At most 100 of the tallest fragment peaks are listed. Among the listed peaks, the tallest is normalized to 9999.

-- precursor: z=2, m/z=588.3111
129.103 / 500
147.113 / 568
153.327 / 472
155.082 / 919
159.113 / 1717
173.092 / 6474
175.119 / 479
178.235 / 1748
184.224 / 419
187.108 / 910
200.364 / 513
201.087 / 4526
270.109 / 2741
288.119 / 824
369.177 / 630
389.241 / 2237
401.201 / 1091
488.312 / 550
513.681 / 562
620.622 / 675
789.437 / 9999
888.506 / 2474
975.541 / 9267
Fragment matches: 147.113 = y1+, 389.241 = y3+, 488.312 = y4+, 789.437 = y7+, 888.506 = y8+, 975.541 = y9+, 201.087 = b2+, 288.119 = b3+, 129.103 = y1-H2O+, 270.109 = b3-H2O+, 369.177 = b4-H2O+, 173.092 = a2+, 159.113 = SV-CO internal, 187.108 = SV internal
First choice: AESVSDVVIEK
Chance of being right: 99%
Modified residues: none
Calculated mass: 1174.6081 Da
Error: -0.4 ppm
Backbone bonds with an ion: 6 of 10

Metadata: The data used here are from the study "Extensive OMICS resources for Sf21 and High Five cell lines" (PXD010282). Species in the dataset: Spodoptera frugiperda and Trichoplusia ni. Sample details: strain: High Five; material: cells; extract: tryptic peptides, high pH reversed-phase prefractionated; method: MaxQuant Andromeda peak list, HCD FTMS. Peptides were produced with trypsin as the protease. Where isotope peaks gave a fragment's charge, it was converted to its singly charged m/z.